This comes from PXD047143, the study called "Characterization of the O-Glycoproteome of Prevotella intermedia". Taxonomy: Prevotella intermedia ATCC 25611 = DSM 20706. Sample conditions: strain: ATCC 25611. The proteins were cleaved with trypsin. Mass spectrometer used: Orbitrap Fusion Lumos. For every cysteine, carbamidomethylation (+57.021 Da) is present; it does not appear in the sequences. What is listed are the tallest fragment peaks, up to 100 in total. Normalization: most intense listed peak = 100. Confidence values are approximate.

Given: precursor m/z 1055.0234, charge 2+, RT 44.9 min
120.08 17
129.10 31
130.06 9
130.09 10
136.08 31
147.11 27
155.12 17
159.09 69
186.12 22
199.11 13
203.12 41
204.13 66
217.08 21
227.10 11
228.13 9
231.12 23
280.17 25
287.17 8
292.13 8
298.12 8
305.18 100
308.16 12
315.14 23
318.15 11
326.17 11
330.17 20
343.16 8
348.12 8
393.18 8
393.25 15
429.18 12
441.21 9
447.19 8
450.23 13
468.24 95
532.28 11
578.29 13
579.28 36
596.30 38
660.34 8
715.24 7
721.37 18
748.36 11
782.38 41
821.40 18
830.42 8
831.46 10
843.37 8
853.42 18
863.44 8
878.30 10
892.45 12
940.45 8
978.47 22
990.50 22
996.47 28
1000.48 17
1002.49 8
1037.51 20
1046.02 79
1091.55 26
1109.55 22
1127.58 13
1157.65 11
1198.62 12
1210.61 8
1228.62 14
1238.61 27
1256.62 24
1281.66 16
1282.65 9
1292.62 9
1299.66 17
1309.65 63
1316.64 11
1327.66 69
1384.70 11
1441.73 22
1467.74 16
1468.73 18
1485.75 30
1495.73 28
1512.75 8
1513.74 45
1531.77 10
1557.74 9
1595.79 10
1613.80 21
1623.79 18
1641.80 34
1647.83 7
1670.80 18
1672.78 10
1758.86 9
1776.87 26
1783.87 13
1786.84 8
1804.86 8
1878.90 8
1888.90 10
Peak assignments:
- y1+ +K, 147.11
- y2+ +G, 204.13
- y3+ +T, 305.18
- y4+ +Y, 468.24
- y5+ +Q, 596.30
- y6+ +W, 782.38
- y7+ +A, 853.42
- y8+ +F, 1000.48
- y11+ +RDI, 1384.70
- y12+ +G, 1441.73
- y12++, 721.37
- y14+ +ND, 1670.80
- y15+ +L, 1783.87
- y15++, 892.45
- y17++ +PV, 990.50
- b2+ +EP, 227.10
- b3+ +V, 326.17
- b9+, 996.47
- b10+ +I, 1109.55
- b11+ +F, 1256.62
- b12+ +A, 1327.66
- b13+ +W, 1513.74
- b14+ +Q, 1641.80
- b14++, 821.40
- b15+ +Y, 1804.86
- y1-H2O+, 129.10
- y1-NH3+, 130.09
- y2-H2O+, 186.12
- y3-H2O+, 287.17
- y4-H2O+, 450.23
- y5-H2O+, 578.29
- y5-NH3+, 579.28
- b3-H2O+, 308.16
- b8-H2O+, 863.44
- b9-H2O+, 978.47
- b10-H2O+, 1091.55
- b11-H2O+, 1238.61
- b12-H2O+, 1309.65
- b13-H2O+, 1495.73
- b13-H2O++, 748.36
- b14-H2O+, 1623.79
- b15-H2O+, 1786.84
- a2+, 199.11
- a11+, 1228.62
- a12+, 1299.66
- a13+, 1485.75
- a14+, 1613.80
- a15+, 1776.87
- precursor-H2O++, 1046.02
- int. LN, 228.13
- int. QY, 292.13
- int. WQ, 315.14
- int. LND, 343.16
- int. QYT, 393.18
- immonium F, 120.08
- immonium Y, 136.08
- immonium W, 159.09
Sequence: EPVLNDGRDIFAWQYTGK (firm)
Modified residues: none
Elemental formula: C96H141N25O29
Precursor error: -0.2 ppm
Bonds covered: 15 of 17
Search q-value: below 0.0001
Measured neutral mass: 2108.032 Da